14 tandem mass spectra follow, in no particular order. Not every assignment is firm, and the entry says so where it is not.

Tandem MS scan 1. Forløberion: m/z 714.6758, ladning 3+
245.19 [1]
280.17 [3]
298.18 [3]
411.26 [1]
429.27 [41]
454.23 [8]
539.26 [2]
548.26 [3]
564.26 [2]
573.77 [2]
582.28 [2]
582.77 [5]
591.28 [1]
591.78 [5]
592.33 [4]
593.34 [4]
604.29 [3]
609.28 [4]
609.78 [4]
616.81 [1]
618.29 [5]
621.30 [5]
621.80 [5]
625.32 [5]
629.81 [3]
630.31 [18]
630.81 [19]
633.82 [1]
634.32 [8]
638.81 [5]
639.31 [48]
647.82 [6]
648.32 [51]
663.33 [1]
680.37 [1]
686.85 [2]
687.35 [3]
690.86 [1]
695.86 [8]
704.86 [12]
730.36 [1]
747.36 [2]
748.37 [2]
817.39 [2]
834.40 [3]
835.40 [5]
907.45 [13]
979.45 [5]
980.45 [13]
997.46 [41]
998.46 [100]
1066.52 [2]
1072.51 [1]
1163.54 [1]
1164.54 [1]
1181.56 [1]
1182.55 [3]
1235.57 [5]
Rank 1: VAHYISENTGYPFVSSENK (highly likely)
Explained intensity: 28%; Taxon: Staphylococcus aureus
Fragment assignments:
y(5)	564.26
y(6)	663.33
y(8)	907.45
y(8)++	454.23
b(10)	1072.51
b(11)	1235.57
b(11)++	618.29
b(18)++	998.46
b(11)-H2O++	609.28
b(11)-NH3++	609.78

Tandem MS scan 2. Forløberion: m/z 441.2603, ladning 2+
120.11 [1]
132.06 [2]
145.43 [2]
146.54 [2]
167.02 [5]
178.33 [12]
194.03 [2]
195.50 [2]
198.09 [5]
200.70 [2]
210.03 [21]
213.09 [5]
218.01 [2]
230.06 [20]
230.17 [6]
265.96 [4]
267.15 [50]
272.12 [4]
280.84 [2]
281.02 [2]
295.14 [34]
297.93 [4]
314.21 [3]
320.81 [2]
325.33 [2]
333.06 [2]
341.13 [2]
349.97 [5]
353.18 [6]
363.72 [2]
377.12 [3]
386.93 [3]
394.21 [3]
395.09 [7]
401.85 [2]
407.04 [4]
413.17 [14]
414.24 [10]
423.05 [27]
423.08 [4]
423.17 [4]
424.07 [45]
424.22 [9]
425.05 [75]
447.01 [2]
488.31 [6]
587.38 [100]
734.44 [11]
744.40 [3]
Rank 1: FFVDIIK (more likely than not)
Fragment assignments:
y(4)	488.31
y(5)	587.38
y(6)	734.44
b(2)	295.14
b(3)	394.21
a(2)	267.15

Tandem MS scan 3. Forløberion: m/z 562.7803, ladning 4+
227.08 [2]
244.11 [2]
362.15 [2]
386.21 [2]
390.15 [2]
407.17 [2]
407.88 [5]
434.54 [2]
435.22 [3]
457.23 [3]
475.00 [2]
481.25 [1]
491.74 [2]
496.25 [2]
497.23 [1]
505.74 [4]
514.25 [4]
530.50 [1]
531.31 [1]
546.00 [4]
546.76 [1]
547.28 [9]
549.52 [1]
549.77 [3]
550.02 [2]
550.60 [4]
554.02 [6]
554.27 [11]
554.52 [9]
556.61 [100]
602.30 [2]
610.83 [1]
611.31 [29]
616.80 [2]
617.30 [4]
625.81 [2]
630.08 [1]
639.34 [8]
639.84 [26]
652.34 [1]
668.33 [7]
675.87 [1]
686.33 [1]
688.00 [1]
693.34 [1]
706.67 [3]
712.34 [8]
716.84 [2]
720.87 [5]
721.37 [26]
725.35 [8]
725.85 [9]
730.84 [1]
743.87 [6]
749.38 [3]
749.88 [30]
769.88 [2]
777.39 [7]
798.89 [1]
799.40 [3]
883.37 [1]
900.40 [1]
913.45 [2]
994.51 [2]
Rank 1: IGVHASSFNNPTFTEEQNKK (highly likely)
Explained intensity: 25%
Fragment assignments:
y(10)++	611.31
y(10)+++	407.88
y(11)++	668.33
y(12)++	725.35
y(13)++	798.89
y(18)+++	693.34
y(19)+++	712.34
b(7)	652.34
b(8)	799.40
b(9)	913.45
b(9)++	457.23
b(10)++	514.25
y(10)-H2O++	602.30
y(12)-NH3++	716.84
b(10)-NH3++	505.74
b(11)-NH3++	554.27
y(12)++ 13C	725.85

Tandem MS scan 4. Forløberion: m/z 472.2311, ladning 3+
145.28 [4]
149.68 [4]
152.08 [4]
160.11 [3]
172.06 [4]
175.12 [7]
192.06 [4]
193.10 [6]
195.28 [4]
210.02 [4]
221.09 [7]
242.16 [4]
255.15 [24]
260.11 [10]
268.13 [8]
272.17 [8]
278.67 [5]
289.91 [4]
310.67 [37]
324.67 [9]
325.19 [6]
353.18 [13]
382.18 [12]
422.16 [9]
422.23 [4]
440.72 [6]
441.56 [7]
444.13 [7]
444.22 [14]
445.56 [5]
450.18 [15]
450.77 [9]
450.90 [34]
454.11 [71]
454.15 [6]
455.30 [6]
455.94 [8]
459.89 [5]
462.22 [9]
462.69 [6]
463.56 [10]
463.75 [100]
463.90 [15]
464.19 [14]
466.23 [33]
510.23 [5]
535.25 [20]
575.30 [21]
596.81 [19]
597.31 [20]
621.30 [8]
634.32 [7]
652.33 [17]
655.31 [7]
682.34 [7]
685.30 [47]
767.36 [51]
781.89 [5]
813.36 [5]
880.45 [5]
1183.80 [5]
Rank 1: M[Oxidation]HHLIDTEQFK (almost certain)
Explained intensity: 26%; Taxon: Staphylococcus aureus
Fragment assignments:
y(3)	422.23
y(5)	652.33
y(6)	767.36
y(7)	880.45
y(7)++	440.72
y(10)++	634.32
b(3)	422.16
b(4)	535.25
b(4)++	268.13
b(5)++	324.67
b(6)++	382.18
precursor-CH4SO+++	450.90
precursor-H2O+++	466.23

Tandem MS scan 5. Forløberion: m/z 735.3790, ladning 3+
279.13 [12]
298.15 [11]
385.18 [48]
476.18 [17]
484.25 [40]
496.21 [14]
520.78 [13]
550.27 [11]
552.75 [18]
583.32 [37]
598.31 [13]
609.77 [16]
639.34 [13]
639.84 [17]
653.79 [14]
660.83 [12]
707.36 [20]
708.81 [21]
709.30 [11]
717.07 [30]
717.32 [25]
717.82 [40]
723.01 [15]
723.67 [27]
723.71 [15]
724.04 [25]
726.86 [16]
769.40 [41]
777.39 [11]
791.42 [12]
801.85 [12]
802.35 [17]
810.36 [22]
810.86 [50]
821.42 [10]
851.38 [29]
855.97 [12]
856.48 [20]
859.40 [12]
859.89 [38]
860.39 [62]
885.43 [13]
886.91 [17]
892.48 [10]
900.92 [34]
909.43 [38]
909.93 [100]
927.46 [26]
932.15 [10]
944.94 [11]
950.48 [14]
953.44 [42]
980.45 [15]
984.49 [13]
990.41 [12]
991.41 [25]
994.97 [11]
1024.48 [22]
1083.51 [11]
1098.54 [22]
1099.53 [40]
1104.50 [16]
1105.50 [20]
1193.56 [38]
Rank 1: M[Oxidation]DNVPQLILSGQTNSTALGTK (about even)
Fragment assignments:
y(8)	791.42
y(9)	892.48
y(13)++	639.34
b(4)	476.18
b(8)	927.46
y(17)-H2O++	855.97
y(13)++ 13C	639.84
y(17)-H2O++ 13C	856.48

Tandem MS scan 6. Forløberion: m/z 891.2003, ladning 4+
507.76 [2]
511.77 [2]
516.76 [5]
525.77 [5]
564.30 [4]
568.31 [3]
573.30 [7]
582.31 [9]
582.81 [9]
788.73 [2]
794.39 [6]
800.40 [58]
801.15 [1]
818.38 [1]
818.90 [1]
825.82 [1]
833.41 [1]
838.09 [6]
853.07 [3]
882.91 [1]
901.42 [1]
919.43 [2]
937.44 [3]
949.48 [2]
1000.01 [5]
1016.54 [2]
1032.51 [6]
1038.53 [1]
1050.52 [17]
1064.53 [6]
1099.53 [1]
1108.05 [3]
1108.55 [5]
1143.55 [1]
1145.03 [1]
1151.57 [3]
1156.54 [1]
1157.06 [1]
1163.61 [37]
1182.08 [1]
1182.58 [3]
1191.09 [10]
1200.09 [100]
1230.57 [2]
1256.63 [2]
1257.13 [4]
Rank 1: SYSHIFTTLLPSSETNYLLDEWVLEEPHLK (highly likely)
Explained intensity: 88%
Fragment assignments:
y(15)++	949.48
y(16)++	1000.01
y(17)++	1064.53
y(18)++	1108.05
y(19)++	1151.57
y(20)++	1200.09
y(20)+++	800.40
y(21)++	1256.63
y(21)+++	838.09
b(8)	937.44
b(9)	1050.52
b(9)++	525.77
b(10)	1163.61
b(10)++	582.31
y(18)-NH3++	1099.53
y(20)-H2O++	1191.09
b(7)-H2O	818.38
b(8)-H2O	919.43
b(9)-H2O	1032.51
b(9)-H2O++	516.76
b(10)-H2O++	573.30
b(10)++ 13C	582.81
y(18)++ 13C	1108.55
y(21)++ 13C	1257.13

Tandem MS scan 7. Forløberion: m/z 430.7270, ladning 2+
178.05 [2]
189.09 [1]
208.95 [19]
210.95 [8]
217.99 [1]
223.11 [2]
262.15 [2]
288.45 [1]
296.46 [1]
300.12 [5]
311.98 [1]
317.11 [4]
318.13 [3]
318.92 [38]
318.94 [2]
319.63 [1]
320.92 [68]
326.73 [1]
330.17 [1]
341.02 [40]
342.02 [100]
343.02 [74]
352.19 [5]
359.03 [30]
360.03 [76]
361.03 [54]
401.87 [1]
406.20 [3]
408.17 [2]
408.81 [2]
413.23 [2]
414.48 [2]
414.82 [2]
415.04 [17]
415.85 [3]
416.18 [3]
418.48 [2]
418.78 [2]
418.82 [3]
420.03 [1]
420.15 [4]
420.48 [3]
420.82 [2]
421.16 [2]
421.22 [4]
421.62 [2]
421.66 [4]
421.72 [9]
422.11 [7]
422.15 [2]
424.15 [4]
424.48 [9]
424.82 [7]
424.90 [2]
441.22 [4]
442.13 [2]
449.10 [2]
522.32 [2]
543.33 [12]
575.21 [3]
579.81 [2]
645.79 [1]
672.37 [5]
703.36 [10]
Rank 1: STEPLASR (highly likely)
Explained intensity: 5%
Fragment assignments:
y(2)	262.15
y(5)	543.33
y(6)	672.37
b(2)	189.09
b(3)	318.13
b(3)-H2O	300.12
precursor-H2O++	421.72

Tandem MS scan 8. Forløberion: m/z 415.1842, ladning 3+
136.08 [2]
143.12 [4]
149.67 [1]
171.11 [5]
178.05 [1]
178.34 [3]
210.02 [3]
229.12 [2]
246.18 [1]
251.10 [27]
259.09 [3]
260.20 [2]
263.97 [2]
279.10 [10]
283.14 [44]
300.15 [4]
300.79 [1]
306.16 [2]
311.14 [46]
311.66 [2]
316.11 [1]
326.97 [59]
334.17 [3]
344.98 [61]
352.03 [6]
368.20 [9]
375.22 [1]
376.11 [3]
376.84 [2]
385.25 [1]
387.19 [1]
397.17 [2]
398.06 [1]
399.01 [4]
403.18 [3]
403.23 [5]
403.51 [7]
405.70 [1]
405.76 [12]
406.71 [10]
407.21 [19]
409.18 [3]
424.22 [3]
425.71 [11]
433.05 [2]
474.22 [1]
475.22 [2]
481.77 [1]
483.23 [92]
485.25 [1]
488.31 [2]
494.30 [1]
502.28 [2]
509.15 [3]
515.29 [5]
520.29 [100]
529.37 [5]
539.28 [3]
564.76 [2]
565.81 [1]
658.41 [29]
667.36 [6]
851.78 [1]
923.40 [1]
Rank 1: DYDDLHFYR (almost certain)
Explained intensity: 26%; Taxon: Staphylococcus aureus
Fragment assignments:
y(3)	485.25
y(4)++	311.66
y(5)++	368.20
y(6)++	425.71
y(7)++	483.23
y(8)++	564.76
y(8)+++	376.84
b(2)	279.10
b(4)	509.15
y(7)-H2O++	474.22
b(3)-H2O	376.11
a(2)	251.10
precursor-H2O+++	409.18
imm Y	136.08

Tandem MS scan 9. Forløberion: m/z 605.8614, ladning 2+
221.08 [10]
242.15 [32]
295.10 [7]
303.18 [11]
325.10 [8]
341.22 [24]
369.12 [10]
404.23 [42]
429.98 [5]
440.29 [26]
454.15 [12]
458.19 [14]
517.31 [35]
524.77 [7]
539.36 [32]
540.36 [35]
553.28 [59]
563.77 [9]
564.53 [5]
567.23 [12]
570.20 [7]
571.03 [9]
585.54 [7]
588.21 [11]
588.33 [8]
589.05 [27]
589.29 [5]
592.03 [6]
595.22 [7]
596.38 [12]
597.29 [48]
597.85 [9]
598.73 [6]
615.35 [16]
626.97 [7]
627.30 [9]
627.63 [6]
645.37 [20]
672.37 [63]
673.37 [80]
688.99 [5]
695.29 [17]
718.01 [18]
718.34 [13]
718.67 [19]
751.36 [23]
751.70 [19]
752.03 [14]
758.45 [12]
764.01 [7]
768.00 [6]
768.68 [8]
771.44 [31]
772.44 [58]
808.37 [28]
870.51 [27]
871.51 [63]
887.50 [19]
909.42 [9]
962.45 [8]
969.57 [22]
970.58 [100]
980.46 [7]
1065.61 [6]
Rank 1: IQVVVGPGTVNK (highly likely)
Explained intensity: 22%; Taxon: Staphylococcus aureus
Fragment assignments:
y(6)	615.35
y(7)	672.37
y(8)	771.44
y(9)	870.51
y(10)	969.57
b(2)	242.15
b(3)	341.22
b(4)	440.29
b(5)	539.36
b(6)	596.38

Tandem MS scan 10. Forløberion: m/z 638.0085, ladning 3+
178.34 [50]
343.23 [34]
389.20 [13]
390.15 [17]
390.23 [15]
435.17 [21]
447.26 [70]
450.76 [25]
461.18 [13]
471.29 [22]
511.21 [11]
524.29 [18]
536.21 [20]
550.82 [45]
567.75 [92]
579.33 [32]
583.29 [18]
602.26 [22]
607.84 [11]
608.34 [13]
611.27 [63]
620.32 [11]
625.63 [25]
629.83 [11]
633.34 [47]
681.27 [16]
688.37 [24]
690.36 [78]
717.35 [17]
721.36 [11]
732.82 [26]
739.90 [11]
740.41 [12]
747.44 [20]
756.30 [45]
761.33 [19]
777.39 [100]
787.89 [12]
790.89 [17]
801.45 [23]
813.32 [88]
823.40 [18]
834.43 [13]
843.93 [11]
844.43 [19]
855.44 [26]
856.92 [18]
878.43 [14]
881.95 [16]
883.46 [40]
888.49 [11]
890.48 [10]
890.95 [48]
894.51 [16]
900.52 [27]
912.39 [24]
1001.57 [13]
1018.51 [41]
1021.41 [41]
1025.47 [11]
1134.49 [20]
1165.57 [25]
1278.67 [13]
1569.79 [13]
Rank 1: IIEFSELGEFIYQPVK (highly likely)
Explained intensity: 14%
Fragment assignments:
y(3)	343.23
y(4)	471.29
y(6)	747.44
y(7)	894.51
b(9)	1018.51
b(10)	1165.57
b(11)	1278.67
b(13)	1569.79
y(14)-H2O++	834.43
y(15)-H2O++	890.95

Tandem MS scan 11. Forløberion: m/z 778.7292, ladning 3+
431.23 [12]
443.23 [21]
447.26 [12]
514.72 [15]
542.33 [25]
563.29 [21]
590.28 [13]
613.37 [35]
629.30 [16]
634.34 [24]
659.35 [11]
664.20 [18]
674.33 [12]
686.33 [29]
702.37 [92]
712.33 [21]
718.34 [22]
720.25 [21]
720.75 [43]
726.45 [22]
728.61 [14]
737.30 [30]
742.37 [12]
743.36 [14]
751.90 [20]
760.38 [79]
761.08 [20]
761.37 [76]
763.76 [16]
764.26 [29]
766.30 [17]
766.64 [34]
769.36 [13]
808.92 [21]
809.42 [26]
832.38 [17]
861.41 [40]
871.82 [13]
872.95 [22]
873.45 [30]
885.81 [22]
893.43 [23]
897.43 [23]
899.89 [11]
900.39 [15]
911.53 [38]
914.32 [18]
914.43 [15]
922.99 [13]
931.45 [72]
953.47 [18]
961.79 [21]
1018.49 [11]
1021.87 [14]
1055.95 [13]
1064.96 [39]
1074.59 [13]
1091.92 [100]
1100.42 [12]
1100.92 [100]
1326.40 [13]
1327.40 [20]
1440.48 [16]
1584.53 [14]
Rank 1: FDVEVQNVSNQYGQLAIQGPK (almost certain)
Explained intensity: 29%; Taxon: Staphylococcus aureus
Fragment assignments:
y(5)	542.33
y(6)	613.37
y(7)	726.45
y(9)	911.53
y(10)	1074.59
y(13)++	702.37
y(14)++	751.90
y(15)++	808.92
y(16)++	872.95
b(5)	590.28
b(6)	718.34
b(7)	832.38
b(8)	931.45
b(8)-NH3	914.43
y(15)++ 13C	809.42
y(16)++ 13C	873.45

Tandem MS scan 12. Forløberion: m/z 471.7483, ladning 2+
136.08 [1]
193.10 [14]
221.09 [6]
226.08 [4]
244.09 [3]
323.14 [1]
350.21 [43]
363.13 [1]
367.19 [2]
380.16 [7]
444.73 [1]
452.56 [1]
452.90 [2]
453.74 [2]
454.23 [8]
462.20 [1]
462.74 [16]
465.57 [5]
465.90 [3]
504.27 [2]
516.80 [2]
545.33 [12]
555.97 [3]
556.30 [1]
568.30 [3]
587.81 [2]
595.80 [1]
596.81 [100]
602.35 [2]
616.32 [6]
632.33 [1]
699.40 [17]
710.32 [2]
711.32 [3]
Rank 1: ENPGPSTLK (highly likely)
Explained intensity: 37%
Fragment assignments:
y(5)	545.33
y(6)	602.35
y(7)	699.40
y(7)++	350.21
b(2)	244.09
b(2)-H2O	226.08
b(3)-H2O	323.14
b(4)-H2O	380.16
precursor-H2O++	462.74

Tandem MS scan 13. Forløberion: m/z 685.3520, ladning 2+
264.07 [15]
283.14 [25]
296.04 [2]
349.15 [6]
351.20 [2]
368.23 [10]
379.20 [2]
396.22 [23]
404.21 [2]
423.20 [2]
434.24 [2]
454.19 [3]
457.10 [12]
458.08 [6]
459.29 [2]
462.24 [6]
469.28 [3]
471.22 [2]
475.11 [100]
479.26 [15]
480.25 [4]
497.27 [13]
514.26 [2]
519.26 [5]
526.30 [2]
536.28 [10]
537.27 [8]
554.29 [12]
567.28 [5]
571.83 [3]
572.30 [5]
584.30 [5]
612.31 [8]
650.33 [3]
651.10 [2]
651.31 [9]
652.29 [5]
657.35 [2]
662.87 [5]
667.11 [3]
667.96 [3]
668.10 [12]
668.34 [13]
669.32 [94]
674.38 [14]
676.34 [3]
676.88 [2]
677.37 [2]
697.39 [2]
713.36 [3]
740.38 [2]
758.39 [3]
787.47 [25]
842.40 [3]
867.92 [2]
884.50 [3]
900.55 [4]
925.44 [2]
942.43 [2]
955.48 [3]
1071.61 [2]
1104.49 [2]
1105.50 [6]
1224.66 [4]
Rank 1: DLSVIETPPENR (highly likely)
Explained intensity: 5%; Taxon: Staphylococcus aureus
Fragment assignments:
y(5)	612.31
y(6)	713.36
y(7)	842.40
y(8)	955.48
b(6)	657.35
b(7)	758.39
b(7)-H2O	740.38
precursor-H2O++	676.34

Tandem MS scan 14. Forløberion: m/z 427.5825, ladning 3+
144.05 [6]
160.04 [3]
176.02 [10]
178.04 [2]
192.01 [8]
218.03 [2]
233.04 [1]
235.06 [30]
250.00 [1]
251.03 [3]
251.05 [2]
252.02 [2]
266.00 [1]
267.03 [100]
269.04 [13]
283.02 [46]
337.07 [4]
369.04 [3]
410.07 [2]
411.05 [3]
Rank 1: HITVSTSGIIPR (about even)
Fragment assignments: -

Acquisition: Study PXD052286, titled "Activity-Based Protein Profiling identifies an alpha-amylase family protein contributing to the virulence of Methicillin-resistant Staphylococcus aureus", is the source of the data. Sample: Staphylococcus aureus. Live cells labelled with biotinylated probes (2 µM) or DMSO, lysed in RIPA, streptavidin enrichment, on-bead trypsin digestion, C18 cleanup; nanoLC C18 60 min gradient, Orbitrap Exploris 480 DDA Top20; Proteome Discoverer 2.5. Sample conditions: strain: USA300 JE2; material: cells; medium: tryptic soy agar with 100 mM MgCl2; time: 24 h growth; extract: streptavidin enrichment of probe-labelled proteins. Proteins were proteolysed with trypsin. Fragmented by CID.